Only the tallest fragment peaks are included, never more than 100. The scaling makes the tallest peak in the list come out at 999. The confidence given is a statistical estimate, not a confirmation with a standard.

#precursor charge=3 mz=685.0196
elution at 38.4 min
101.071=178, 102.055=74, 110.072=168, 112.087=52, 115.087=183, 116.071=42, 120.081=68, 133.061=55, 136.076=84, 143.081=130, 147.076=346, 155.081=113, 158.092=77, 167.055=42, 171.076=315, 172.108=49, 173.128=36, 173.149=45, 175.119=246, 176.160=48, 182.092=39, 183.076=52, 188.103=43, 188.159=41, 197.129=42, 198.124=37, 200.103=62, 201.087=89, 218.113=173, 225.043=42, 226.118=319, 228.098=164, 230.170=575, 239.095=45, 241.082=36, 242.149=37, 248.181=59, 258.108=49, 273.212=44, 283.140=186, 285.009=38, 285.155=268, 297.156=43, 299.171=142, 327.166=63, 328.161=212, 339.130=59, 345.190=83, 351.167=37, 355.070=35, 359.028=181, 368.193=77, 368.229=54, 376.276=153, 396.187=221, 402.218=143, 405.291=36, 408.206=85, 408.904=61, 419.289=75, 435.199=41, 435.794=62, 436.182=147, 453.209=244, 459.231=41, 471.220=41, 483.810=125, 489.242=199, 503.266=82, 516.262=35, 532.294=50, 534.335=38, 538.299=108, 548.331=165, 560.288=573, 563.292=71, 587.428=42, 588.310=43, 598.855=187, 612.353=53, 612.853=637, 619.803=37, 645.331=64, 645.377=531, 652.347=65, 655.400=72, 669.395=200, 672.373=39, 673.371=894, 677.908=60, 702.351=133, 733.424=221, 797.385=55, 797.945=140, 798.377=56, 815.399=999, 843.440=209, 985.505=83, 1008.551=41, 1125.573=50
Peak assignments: Imm-Q = 101.071 | Imm-R-17 = 112.087 | y1-17 = 158.092 | y1 = 175.119 | internal P(ox)GG = 228.098 | cleaved tag = 230.170 | internal GSP(ox) = 258.108 | internal GPQ = 283.140 | internal QGI = 299.171 | internal P(ox)GGV = 327.166 | y3-17 = 328.161 | y3 = 345.190 | internal P(ox)GPQ = 396.187 | b2 = 402.218 | y9^2+ = 408.206 | internal P(ox)GPQG = 453.209 | internal P(ox)GGVGS = 471.220 | y5 = 489.242 | b3 = 503.266 | a4 = 532.294 | b4 = 560.288 | y6 = 588.310 | y7 = 645.331 | a5 = 645.377 | b5 = 673.371 | y8 = 702.351 | y9-18 = 797.385 | y9-17 = 798.377 | y9 = 815.399 | b7 = 843.440 | y11 = 985.505 | b10 = 1125.573
Match: (tmt)-GDTGLP(ox)GPQGIP(ox)GGVGSP(ox)GR - 0.75
Measured neutral mass: 2052.037 Da

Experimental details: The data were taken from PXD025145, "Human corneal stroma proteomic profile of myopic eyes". Origin (species): Homo sapiens. The sample: run type: fraction series; material: corneal stroma tissue (surgical lenticule); clinical group: myopia; tmt channels: low myopia (3 pools) and high myopia (3 pools); fraction: fraction 5. For digestion, trypsin was used. Data were collected with HCD fragmentation on Q Exactive.